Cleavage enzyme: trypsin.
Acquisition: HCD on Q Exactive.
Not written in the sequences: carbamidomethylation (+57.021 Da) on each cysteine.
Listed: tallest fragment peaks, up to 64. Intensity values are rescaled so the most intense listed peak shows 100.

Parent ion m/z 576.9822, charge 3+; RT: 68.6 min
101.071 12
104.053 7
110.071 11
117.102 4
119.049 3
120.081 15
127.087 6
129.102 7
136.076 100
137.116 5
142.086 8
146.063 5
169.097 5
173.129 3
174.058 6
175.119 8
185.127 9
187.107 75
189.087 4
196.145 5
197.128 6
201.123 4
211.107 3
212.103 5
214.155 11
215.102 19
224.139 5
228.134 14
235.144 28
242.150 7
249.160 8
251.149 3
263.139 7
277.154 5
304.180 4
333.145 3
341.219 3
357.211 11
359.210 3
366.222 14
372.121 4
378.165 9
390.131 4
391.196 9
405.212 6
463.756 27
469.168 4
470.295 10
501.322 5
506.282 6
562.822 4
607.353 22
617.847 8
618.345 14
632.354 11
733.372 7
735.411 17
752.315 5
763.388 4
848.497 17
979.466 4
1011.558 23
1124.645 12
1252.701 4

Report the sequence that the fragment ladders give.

From precursor m/z 576.9822 and charge 3+, the neutral mass comes to 1727.925 Da.

y series, read from the C-terminus, starting from water plus a proton (19.018):
y1 185.127: +166.109 = R(+10.01)
y3 357.211: +172.084 = a gap (could be A + T, in either order)
y4 470.295: +113.084 = L/I
y5 607.353: +137.058 = H
y6 735.411: +128.058 = Q
y7 848.497: +113.086 = L/I
y8 1011.558: +163.061 = Y
y9 1124.645: +113.087 = L/I
y10 1252.701: +128.056 = Q
Last y -> MH+ (whole peptide): 476.23 = an open gap

The b-ion series, read from the N-terminus, with a start of 1.007 (one proton):
b2 215.102: +214.095 = a gap (could be D + V, in either order)
b3 378.165: +163.063 = Y

Between the cleavages of b 378.165 and y 1252.701, by the precursor mass: 99.07 = V

That gives [214.095]YVQLYLQHL[172.084]R[+10.0083]; these steps do not settle the rest. Mass does not tell L from I, so L stands for either.

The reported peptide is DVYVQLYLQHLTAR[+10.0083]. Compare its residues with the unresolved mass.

214.095 Da is DV, whose residues add up to 214.095.
172.084 Da is TA, whose residues add up to 172.085.
Calculated mass 1727.923 Da; observed 1727.925 Da.

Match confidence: 99%
Ion assignments:
y1: 185.127
y3: 357.211
y4: 470.295
y5: 607.353
y5^2+: 304.180
y6: 735.411
y7: 848.497
y8: 1011.558
y8^2+: 506.282
y9: 1124.645
y9^2+: 562.822
y10: 1252.701
b2: 215.102
b3: 378.165
y10-H2O^2+: 617.847
y10-NH3^2+: 618.345
a2: 187.107
int QL-CO: 214.155
int VQ: 228.134
int VY-CO: 235.144
int QL: 242.150
int LY-CO: 249.160
int HL: 251.149
int VY: 263.139
int LY: 277.154
int VQL: 341.219
int YVQ: 391.196
int QLY: 405.212
immonium Q: 101.071
immonium H: 110.071
immonium Y: 136.076